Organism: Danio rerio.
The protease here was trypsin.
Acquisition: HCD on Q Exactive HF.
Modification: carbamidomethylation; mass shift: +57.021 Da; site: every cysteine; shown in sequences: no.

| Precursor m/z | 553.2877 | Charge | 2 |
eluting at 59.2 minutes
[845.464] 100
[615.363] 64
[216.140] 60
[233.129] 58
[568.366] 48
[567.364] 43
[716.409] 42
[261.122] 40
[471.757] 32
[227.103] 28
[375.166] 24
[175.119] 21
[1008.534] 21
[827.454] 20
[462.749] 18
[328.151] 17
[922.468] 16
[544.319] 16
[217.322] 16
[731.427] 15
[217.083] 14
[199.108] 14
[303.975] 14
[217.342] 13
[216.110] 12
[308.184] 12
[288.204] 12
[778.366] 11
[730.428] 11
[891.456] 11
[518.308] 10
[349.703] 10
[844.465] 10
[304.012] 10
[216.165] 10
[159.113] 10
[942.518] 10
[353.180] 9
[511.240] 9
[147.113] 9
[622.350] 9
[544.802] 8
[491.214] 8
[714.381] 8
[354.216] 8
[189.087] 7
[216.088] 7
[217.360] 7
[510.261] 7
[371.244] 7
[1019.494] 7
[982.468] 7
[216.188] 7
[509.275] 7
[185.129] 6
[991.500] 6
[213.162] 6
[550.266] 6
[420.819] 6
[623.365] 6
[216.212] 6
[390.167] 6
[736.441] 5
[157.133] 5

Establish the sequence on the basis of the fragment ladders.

Neutral mass 1104.561 Da (precursor m/z 553.2877, 2+).

y ions read from the C-terminal end; the starting point is water plus a proton (19.018):
y1 175.119: +156.101 = R
y 518.308: +343.189 = a gap, not read here
y 615.363: +97.055 = P
y 716.409: +101.046 = T
y 845.464: +129.055 = E
y 942.518: +97.054 = P
Spacing between the final y ion and MH+: 163.05 = Y

b series, reading in from the N-terminus, initial value a proton (1.007):
b2 261.122: +260.115 = a gap that could be L/I + M(+15.99), or P + Y
b3 390.167: +129.045 = E
b4 491.214: +101.047 = T

From these steps alone: YPETP(343.189 Da)R.

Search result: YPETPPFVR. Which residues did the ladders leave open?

PFV weighs 343.190, for the gap of 343.189.
Peptide mass: 1104.560 Da (calculated).

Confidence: 99%
Identified fragments:
- 175.119: y1
- 518.308: y4
- 615.363: y5
- 308.184: y5++
- 716.409: y6
- 845.464: y7
- 942.518: y8
- 471.757: y8++
- 261.122: b2
- 390.167: b3
- 491.214: b4
- 349.703: y6-H2O++
- 462.749: y8-H2O++
- 233.129: a2
- 199.108: internal TP
- 227.103: internal PE
- 328.151: internal PET